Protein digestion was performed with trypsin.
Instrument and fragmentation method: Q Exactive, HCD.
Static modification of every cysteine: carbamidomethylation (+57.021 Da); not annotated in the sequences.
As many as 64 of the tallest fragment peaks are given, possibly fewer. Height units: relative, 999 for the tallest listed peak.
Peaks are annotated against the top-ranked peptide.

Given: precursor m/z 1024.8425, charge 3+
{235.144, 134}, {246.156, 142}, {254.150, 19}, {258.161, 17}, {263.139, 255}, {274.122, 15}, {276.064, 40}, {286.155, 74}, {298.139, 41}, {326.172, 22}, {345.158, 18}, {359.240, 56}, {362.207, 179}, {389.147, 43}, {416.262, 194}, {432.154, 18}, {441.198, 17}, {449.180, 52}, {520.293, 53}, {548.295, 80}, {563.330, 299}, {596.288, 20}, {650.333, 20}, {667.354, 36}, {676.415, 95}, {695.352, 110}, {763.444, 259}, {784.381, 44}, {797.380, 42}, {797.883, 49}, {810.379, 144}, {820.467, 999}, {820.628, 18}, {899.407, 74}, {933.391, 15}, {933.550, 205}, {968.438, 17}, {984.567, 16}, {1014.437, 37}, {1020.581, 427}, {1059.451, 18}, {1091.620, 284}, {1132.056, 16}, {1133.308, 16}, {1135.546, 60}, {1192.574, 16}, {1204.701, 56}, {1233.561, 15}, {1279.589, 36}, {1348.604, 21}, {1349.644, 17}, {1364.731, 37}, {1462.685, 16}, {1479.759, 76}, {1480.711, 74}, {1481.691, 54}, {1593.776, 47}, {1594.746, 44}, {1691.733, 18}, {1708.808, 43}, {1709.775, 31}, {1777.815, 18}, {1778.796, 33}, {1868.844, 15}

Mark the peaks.
820.467 y(8) | 1020.581 y(10) | 563.330 y(5) | 1091.620 y(11) | 763.444 y(7) | 263.139 b(2) | 933.550 y(9) | 416.262 y(4) | 362.207 b(3) | 810.379 b(6) | 246.156 y(2) | 235.144 a(2) | 695.352 b(5) | 676.415 y(6) | 1479.759 y(14) | 286.155 VW internal | 1135.546 b(9) | 359.240 y(3) | 1204.701 y(12) | 449.180 WFD internal | 1593.776 b(14) | 389.147 IDC internal | 276.064 DC internal | 1364.731 y(13) | 1279.589 b(11) | 326.172 DPL internal | 1348.604 b(12)-H2O | 345.158 CLA internal | 441.198 DPLD internal | 258.161 VW-CO internal | 1192.574 b(10) | 274.122 CL internal

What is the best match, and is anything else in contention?
YVVWFDPLDGSSNIDCLASIGSIFGIAR (near certain, 99%)

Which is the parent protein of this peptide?
Fructose-1,6-bisphosphatase isozyme 2 (NEMVEDRAFT_v1g172491, A7SNH7), residues 110 to 137.

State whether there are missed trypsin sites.
No.

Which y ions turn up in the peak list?
y2, y3, y4, y5, y6, y7, y8, y9, y10, y11, y12, y13 and y14.